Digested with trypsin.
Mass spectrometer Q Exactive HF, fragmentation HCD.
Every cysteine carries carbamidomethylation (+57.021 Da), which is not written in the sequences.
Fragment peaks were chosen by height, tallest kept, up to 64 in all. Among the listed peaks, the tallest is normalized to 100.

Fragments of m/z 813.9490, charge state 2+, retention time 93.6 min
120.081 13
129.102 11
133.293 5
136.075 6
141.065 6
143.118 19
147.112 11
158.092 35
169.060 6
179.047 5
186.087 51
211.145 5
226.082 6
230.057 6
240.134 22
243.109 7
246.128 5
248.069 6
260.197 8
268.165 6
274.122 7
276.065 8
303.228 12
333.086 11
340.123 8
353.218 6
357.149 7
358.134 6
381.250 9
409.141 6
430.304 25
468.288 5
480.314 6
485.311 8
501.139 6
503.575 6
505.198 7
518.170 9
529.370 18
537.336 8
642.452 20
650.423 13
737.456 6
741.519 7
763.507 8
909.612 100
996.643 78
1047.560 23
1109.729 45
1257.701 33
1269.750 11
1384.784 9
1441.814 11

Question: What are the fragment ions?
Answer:
147.112	y1+
260.197	y2+
430.304	y4+
529.370	y5+
642.452	y6+
741.519	y7+
909.612	y9+
996.643	y10+
1109.729	y11+
1269.750	y12+
1384.784	y13+
1441.814	y14+
186.087	b2+
243.109	b3+
358.134	b4+
518.170	b5+
129.102	y1-H2O+
169.060	b2-NH3+
226.082	b3-NH3+
340.123	b4-H2O+
501.139	b5-NH3+
158.092	a2+
246.128	int(CL-CO)
248.069	int(N(+0.98)C-CO)
268.165	int(PAV)
274.122	int(CL)
276.065	int(N(+0.98)C)
333.086	int(GN(+0.98)C)
381.250	int(PAVI)
480.314	int(PAVIV)
537.336	int(PAVIVG)

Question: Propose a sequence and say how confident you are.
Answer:
- NAGN(+0.98)CLSPAVIVGLLK 99%

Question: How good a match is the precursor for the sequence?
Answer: The calculated m/z is 813.9478, so the error is +1.5 ppm.

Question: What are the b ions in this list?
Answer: b2, b3, b4 and b5.

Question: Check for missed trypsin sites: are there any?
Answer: There are none.

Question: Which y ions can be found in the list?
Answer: y1, y2, y4, y5, y6, y7, y9, y10, y11, y12, y13 and y14.